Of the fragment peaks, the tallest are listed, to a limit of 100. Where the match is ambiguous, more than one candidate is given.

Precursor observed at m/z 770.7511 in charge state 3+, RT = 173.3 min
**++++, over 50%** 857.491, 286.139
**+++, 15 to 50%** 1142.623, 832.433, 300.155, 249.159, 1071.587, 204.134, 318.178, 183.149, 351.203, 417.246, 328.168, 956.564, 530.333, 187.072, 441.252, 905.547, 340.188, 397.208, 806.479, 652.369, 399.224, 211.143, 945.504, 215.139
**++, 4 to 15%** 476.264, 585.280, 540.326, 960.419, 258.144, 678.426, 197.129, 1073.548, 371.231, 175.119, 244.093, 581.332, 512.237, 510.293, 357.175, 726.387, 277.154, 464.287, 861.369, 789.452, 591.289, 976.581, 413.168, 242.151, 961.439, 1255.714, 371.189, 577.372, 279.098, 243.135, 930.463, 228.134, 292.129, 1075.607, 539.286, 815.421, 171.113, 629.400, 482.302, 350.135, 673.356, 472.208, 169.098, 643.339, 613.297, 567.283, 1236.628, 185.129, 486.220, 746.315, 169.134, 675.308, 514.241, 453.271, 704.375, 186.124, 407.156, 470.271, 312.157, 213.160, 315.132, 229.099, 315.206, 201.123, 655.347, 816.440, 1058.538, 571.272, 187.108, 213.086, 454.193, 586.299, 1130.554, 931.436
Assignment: YLPIEGIAAYDQAVQTLLFGK (confidence 0.99)
Mods: none | Formula: C109H168N24O31 | Calculated mass: 2309.2307 Da | Error: +0.3 ppm | Intensity explained: 25% | Protein match: Aminotransferase (tyrB, Q1LPM2) | Position in protein: 67-87 | Measured neutral mass: 2309.231 Da | Peptide ends: one end was not made by the enzyme | Residues the ladder does not order: Y1-L2, P3-G6, I7-Q12, G20-K21
Peak identities:
  186.124 y2-H2O
  187.108 y2-NH3
  204.134 y2
  242.151 int GIA
  249.159 a2
  277.154 b2
  300.155 int IEG
  315.132 int DQA
  340.188 int PIE
  350.135 int AYD
  351.203 y3
  397.208 int PIEG
  407.156 int YDQ
  453.271 int LPIE
  464.287 y4
  510.293 int PIEGI
  577.372 y5
  581.332 int PIEGIA
  655.347 b6-H2O
  673.356 b6
  678.426 y6
  789.452 y7-NH3
  806.479 y7
  905.547 y8
  976.581 y9

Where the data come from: The analysed material came from Cupriavidus metallidurans CH34. Conditions of this sample: medium: Tris-buffered mineral salt medium with sodium gluconate. The digestion used trypsin. Instrument: Orbitrap Exploris 480; fragmentation: HCD.